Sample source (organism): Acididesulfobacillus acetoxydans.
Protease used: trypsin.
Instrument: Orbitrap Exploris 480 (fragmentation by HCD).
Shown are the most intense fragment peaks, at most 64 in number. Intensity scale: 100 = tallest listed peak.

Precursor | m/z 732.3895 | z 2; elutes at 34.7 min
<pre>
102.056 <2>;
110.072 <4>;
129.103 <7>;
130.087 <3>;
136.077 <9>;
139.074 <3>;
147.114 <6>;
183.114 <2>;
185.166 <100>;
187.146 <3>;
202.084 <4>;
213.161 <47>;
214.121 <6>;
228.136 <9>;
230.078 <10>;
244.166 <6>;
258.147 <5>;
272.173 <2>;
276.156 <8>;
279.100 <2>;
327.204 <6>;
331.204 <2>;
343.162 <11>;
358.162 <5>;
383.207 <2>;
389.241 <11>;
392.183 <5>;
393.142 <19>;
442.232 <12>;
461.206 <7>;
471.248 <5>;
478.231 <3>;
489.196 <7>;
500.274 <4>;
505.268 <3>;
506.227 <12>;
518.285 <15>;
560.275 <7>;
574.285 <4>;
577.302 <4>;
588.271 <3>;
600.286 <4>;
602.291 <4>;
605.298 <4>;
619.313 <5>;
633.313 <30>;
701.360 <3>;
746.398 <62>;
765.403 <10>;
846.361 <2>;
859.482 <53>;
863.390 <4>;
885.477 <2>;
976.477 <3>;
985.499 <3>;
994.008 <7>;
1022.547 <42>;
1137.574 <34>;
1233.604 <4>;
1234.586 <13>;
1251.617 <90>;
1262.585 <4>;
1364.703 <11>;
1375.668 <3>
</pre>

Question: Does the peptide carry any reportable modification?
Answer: No, none.

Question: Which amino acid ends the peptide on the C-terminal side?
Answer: K (lysine).

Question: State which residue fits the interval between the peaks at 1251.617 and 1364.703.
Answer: For a gap of 113.086, the match is leucine or isoleucine (L/I), with residue mass 113.084.

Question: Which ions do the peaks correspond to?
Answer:
* 102.056 = imm(E)
* 129.103 = y1-H2O
* 130.087 = y1-NH3
* 136.077 = imm(Y)
* 147.114 = y1
* 185.166 = a2
* 202.084 = int(ND-CO)
* 213.161 = b2
* 228.136 = int(LN)
* 230.078 = int(ND)
* 258.147 = y2-H2O
* 276.156 = y2
* 279.100 = int(DY)
* 327.204 = b3
* 343.162 = int(LND)
* 358.162 = int(LDE)
* 389.241 = y3
* 392.183 = int(DYL)
* 393.142 = int(NDY)
* 442.232 = b4
* 471.248 = int(LLDE)
* 500.274 = y4-H2O
* 505.268 = int(DYLL)
* 506.227 = int(LNDY)
* 518.285 = y4
* 577.302 = a5
* 588.271 = b5-NH3
* 605.298 = b5
* 633.313 = y5
* 701.360 = b6-NH3
* 746.398 = y6
* 859.482 = y7
* 1022.547 = y8
* 1137.574 = y9
* 1233.604 = y10-H2O
* 1234.586 = y10-NH3
* 1251.617 = y10
* 1364.703 = y11

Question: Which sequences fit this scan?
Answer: VLNDYLLDELEK (99%)

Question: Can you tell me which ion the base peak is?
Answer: The m/z 185.166 peak is a2, meaning the first 2 residues (VL), charge 1+, minus CO.